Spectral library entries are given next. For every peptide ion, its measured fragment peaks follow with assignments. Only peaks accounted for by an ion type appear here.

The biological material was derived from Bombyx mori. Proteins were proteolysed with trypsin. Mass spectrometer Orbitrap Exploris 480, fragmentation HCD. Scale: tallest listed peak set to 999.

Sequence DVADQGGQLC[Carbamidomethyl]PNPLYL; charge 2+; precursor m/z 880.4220
187.108 610 a2
215.103 577 b2
286.142 257 b3
295.166 999 y2
309.157 224 int. PNP
372.133 403 int. C[Carbamidomethyl]PN
374.210 295 int. PLY
422.245 198 int. PNPL
505.306 417 y4
529.228 240 b5
716.408 223 y6
771.327 346 b8
866.401 211 b9-H2O
884.414 678 b9
1026.432 274 b10-H2O
1027.420 241 b10-NH3
1044.445 791 b10
1255.543 490 b12
Est. probability: 99%